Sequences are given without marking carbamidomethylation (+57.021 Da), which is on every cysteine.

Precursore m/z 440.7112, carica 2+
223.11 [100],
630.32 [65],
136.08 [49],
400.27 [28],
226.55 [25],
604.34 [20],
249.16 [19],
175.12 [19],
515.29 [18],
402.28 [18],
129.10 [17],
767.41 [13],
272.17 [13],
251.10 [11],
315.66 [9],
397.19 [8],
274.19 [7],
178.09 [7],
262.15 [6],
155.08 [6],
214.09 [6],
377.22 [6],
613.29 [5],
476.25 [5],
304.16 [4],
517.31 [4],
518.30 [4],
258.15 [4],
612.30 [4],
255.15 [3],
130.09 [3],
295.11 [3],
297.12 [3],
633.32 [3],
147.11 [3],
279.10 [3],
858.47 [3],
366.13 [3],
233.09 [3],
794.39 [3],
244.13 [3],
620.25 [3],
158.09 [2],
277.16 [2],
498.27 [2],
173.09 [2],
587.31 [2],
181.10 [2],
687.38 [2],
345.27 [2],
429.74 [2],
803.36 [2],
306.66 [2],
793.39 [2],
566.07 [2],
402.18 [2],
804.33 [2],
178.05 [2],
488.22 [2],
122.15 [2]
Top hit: SYDDKPR (prob. 99%)
Modified residues: none | Chemical formula: C37H57N11O14 | Calculated mass: 879.4086 Da | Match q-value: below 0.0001 | Protein: 5'-nucleotidase/2',3'-cyclic phosphodiesterase-like hydrolase (Ferpe_0915, H9UBY3) | Peptide ends: one end was not made by the enzyme | Residues the ladder does not order: none
Interpreted peaks:
- 175.12: y1
- 272.17: y2
- 400.27: y3
- 515.29: y4
- 258.15: y4^2+
- 630.32: y5
- 315.66: y5^2+
- 793.39: y6
- 397.19: y6^2+
- 251.10: b2
- 366.13: b3
- 158.09: y1-NH3
- 255.15: y2-NH3
- 498.27: y4-NH3
- 612.30: y5-H2O
- 613.29: y5-NH3
- 306.66: y5-H2O^2+
- 233.09: b2-H2O
- 223.11: a2
- 244.13: DK internal
- 279.10: YD internal
- 136.08: immonium Y

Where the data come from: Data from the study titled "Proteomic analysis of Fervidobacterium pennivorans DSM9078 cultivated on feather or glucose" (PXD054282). Organism of origin: Fervidobacterium pennivorans DSM 9078. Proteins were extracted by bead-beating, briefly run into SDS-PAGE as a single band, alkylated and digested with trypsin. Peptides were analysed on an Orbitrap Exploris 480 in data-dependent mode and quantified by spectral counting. Sample conditions: strain: DSM 9078; genome: CP003260. Proteins were digested with trypsin. The instrument in this experiment was Orbitrap Exploris 480.